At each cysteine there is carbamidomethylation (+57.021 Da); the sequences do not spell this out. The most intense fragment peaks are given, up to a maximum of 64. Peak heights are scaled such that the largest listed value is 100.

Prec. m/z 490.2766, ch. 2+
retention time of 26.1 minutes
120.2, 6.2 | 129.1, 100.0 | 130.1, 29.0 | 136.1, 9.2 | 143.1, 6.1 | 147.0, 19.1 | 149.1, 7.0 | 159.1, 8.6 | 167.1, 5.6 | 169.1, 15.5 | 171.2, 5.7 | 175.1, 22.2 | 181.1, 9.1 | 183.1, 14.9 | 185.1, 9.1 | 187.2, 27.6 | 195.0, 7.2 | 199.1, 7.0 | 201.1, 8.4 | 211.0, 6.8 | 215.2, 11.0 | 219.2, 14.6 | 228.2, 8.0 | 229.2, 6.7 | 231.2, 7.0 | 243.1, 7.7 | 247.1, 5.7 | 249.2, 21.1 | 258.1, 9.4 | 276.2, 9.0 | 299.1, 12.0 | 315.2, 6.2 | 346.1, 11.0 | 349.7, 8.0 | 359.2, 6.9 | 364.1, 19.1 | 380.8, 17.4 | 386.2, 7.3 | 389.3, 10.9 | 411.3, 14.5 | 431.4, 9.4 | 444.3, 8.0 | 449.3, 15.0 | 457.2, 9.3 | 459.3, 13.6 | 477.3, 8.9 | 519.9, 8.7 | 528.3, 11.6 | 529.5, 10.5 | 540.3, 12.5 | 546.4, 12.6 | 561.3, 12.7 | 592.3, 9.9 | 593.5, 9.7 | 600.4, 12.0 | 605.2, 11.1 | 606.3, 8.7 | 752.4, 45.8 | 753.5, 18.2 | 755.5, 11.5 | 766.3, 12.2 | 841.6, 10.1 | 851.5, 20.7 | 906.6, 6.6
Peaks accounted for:
* 147.0 = y1
* 276.2 = y2
* 389.3 = y3
* 605.2 = y5
* 752.4 = y6
* 851.5 = y7
* 228.2 = b2
* 129.1 = y1-H2O
* 258.1 = y2-H2O
* 211.0 = b2-NH3
* 459.3 = b4-NH3
* 120.2 = immonium F
* 753.5 = y6 M+1
Potential peptides:
1. KVFTDIEK - confident, 99%
Mods: none; Chemical formula: C45H74N10O14; Theoretical neutral mass: 978.5386 Da; Share of listed intensity explained: 33%; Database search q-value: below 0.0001; Organism: Mycolicibacterium smegmatis

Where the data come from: The biological source of the sample is Mycolicibacterium smegmatis. Sample details: material: whole cells; medium: Middlebrook 7H9; time: mid-exponential phase (OD600 0.8); genotype: wild type. Digestion enzyme: trypsin. Instrument: Orbitrap Fusion. Fragment m/z values are accurate only to about 0.5.